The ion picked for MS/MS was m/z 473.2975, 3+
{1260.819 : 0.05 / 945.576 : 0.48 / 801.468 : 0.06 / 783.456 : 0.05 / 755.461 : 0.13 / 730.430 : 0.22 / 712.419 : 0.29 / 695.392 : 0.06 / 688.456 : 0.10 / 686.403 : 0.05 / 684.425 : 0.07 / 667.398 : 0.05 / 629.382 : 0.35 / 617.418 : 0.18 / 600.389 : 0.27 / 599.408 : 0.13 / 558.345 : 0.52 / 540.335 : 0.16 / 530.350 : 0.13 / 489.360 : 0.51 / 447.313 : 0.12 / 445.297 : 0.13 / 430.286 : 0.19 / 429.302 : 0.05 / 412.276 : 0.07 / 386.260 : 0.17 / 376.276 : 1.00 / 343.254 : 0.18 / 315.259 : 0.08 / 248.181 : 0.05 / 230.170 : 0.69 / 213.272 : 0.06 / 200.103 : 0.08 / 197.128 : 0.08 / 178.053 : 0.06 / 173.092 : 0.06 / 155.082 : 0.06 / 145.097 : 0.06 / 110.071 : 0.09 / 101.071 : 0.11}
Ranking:
1) (tmt)-ISQATAQIK(tmt) (confidence 99%)
Elemental formula: C57[13C]8H114N14[15N]2O18
Cleavages seen: 8 of 8
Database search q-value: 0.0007
Protein match: Syntaxin-12 (STX12, Q86Y82)
Taxon: Homo sapiens
Order not shown by the fragments: none
Assignments: 101.071 is imm(Q) | 145.097 is internal-AT-CO | 155.082 is internal-AT-H2O | 173.092 is internal-AT | 200.103 is internal-QA | 230.170 is tag ion | 315.259 is a1 | 343.254 is b1 | 376.276 is y1 | 412.276 is b2-H2O | 430.286 is b2 | 489.360 is y2 | 530.350 is a3 | 540.335 is b3-H2O | 558.345 is b3 | 599.408 is y3-H2O | 600.389 is y3-NH3 | 617.418 is y3 | 629.382 is b4 | 688.456 is y4 | 712.419 is b5-H2O | 730.430 is b5 | 783.456 is b6-H2O | 801.468 is b6

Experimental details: The sample comes from Homo sapiens. Recorded for this sample: material: esophageal biopsy; multiplexed: Barrett's esophagus, paired adjacent normal and non-Barrett's control biopsies. Protease: trypsin. Mass spectrometer used: Q Exactive HF-X. The software merged each recognised isotope cluster into one peak at charge 1.